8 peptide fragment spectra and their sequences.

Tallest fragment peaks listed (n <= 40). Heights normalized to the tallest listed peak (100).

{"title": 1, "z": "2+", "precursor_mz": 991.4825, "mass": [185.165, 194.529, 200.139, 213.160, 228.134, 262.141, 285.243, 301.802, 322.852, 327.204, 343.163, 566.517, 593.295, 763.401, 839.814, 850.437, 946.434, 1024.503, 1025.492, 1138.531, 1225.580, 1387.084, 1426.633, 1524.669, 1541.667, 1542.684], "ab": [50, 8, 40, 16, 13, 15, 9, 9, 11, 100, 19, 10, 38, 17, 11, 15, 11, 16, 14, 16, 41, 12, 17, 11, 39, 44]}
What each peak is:
- 262.14: y2 +DK
- 593.30: y5 +SML
- 763.40: y7 +GL
- 850.44: y8 +S
- 1024.50: y10 +SS
- 1138.53: y11 +N
- 1225.58: y12 +S
- 1426.63: y14 +SN
- 1541.67: y15 +D
- 213.16: b2 +LV
- 327.20: b3 +N
- 1524.67: y15-NH3
- 185.17: a2
- 200.14: internal NI-CO
- 228.13: internal NI
- 343.16: internal NID
- 1542.68: y15 iso1
Ranked matches:
- LVNIDSNSNSSSGLSMLDK selected as M+1, confident
Formula: C80H137N23O33S; Monoisotopic mass: 1979.9470 Da; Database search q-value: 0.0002

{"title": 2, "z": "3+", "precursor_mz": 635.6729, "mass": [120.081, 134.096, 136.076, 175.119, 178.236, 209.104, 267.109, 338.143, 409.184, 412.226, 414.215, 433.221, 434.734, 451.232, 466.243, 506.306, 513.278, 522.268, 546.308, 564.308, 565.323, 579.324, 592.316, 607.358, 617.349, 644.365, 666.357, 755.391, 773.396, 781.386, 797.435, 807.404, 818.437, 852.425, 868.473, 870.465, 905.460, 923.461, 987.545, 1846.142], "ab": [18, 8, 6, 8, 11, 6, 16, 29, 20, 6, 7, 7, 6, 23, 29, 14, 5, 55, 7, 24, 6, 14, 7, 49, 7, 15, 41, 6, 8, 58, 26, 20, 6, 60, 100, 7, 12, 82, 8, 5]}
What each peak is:
- 175.12: y1 +R
- 466.24: y3 +YQ
- 579.32: y4 +I
- 666.36: y5 +S
- 781.39: y6 +D
- 852.43: y7 +A
- 923.46: y8 +A
- 414.22: b3 +LYH
- 513.28: b4 +V
- 797.44: b7 +LGN
- 868.47: b8 +A
- 434.73: b8(2+)
- 905.46: y8-H2O
- 136.08: imm(Y)
Ranked matches:
- LYHVLGNALAADSIYQR selected as M+1, confident
Formula: C86H134N24O25; Monoisotopic mass: 1902.9952 Da; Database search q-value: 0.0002; Species: Trichoplusia ni

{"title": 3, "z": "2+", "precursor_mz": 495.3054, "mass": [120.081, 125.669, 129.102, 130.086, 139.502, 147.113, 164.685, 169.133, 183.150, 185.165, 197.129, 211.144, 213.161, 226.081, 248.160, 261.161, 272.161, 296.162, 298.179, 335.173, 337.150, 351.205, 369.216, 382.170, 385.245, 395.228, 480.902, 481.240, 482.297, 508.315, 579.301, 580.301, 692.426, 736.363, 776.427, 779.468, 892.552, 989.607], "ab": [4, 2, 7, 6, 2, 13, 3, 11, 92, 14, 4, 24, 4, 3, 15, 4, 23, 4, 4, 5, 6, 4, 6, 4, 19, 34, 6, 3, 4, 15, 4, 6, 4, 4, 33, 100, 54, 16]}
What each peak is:
- 147.11: y1 +K
- 248.16: y2 +T
- 395.23: y3 +F
- 508.32: y4 +I
- 692.43: y6 +AI
- 779.47: y7 +S
- 892.55: y8 +L
- 211.14: b2 +PL
- 298.18: b3 +S
- 369.22: b4 +A
- 482.30: b5 +I
- 129.10: y1-H2O
- 130.09: y1-NH3
- 351.21: b4-H2O
- 183.15: a2
- 989.61: p
- 261.16: internal IF
- 272.16: internal LSA
- 385.25: internal LSAI
- 120.08: imm(F)
Ranked matches:
- PLSAIIFTK, confident
Formula: C48H80N10O12; Monoisotopic mass: 988.5957 Da; Mass error: +0.5 ppm; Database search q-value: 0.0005

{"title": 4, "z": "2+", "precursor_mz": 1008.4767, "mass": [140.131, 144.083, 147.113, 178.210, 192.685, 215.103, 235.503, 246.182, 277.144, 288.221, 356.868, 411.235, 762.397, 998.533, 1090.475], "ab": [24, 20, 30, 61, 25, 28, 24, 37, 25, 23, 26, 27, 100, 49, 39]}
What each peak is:
- 147.11: y1 +K
- 246.18: y2 +V
- 762.40: y8
- 998.53: y10 +HV
- 215.10: b2 +VD
Ranked matches:
- VDLTYDYM[Oxidation]HVGDSASVVK selected as M+1, fairly confident
Formula: C88H135N21O31S; Monoisotopic mass: 2013.9354 Da; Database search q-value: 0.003

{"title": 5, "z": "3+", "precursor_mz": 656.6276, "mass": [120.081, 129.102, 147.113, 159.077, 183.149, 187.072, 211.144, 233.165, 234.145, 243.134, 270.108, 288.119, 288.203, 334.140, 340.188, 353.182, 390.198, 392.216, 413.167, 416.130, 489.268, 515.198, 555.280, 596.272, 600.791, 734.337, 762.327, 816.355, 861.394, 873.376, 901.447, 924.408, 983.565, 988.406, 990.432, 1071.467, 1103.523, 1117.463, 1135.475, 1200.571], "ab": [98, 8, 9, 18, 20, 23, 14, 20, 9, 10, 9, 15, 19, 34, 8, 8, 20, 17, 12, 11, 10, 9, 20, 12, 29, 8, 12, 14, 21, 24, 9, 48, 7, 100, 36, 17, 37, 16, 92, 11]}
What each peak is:
- 147.11: y1 +K
- 234.15: y2 +S
- 392.22: y4 +GT
- 555.28: y5 +Y
- 816.36: y7 +NM[Oxidation]
- 873.38: y8 +G
- 988.41: y9 +N[Deamidated]
- 1135.48: y10 +F
- 187.07: b2 +GE
- 334.14: b3 +F
- 734.34: b7
- 129.10: y1-H2O
- 924.41: y9-CH4SO
- 1117.46: y10-H2O
- 159.08: a2
- 243.13: internal IE
- 270.11: internal ESA-H2O
- 288.12: internal ESA
- 120.08: imm(F)
Ranked matches:
- GEFIESAVFN[Deamidated]GNM[Oxidation]YGTSK, fairly confident
Formula: C86H126N20O31S; Monoisotopic mass: 1966.8619 Da; Mass error: -0.5 ppm; Species: Trichoplusia ni

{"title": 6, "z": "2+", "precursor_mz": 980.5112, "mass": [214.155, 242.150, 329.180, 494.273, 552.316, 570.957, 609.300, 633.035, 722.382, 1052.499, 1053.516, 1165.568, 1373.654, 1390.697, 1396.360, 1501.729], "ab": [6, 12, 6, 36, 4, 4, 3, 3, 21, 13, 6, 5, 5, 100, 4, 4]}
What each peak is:
- 494.27: y4
- 609.30: y5 +N[Deamidated]
- 722.38: y6 +L
- 1052.50: y10
- 1390.70: y13 +PQL
- 242.15: b2 +QL
- 329.18: b3 +S
- 1501.73: y14-NH3
- 552.32: b5-H2O
- 214.16: a2
Ranked matches:
- QLSLQPQLGSADLN[Deamidated]ATFR, fairly confident
Formula: C85H138N24O29; Monoisotopic mass: 1959.0062 Da; Mass error: +0.9 ppm; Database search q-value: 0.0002

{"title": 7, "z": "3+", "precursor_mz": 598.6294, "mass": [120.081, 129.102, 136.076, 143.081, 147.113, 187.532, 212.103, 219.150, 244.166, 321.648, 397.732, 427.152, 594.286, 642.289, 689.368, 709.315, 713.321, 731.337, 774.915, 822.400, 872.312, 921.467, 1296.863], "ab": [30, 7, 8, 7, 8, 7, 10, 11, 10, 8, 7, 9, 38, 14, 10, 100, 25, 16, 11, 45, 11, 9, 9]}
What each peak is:
- 147.11: y1 +K
- 594.29: y5
- 709.32: y6 +N[Deamidated]
- 822.40: y7 +I
- 921.47: y8 +V
- 143.08: b2 +AA
- 129.10: y1-H2O
- 212.10: internal PN
- 120.08: imm(F)
Ranked matches:
- AAPNFEATAVIN[Deamidated]GEFNK, fairly confident
Formula: C80H120N20O27; Monoisotopic mass: 1792.8632 Da; Mass error: +1.8 ppm; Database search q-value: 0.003; Species: Trichoplusia ni

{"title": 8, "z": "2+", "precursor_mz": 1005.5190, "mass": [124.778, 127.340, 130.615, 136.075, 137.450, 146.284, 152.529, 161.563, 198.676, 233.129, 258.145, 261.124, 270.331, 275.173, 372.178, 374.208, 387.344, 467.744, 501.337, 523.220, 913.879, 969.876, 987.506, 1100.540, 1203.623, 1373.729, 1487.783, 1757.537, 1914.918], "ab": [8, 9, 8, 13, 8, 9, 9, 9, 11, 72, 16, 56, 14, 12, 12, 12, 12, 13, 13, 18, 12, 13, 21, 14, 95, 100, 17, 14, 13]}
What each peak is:
- 275.17: y2 +QK
- 501.34: y4 +LI
- 1203.62: y10
- 1373.73: y12 +GI
- 523.22: b4
- 258.15: y2-NH3
- 233.13: internal PY-CO
- 261.12: internal PY
- 374.21: internal PYL
- 136.08: imm(Y)
Ranked matches:
- FDPYLGITEEQSQLIQK selected as M+1, fairly confident
Formula: C91H141N21O30; Monoisotopic mass: 2008.0153 Da; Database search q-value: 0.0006; Species: Trichoplusia ni

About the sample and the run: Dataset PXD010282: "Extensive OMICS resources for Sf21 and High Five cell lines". Species in the dataset: Spodoptera frugiperda and Trichoplusia ni. Peptides were produced with trypsin as the protease. The peak lists were processed by MaxQuant, which moves fragments of known charge to their 1+ m/z.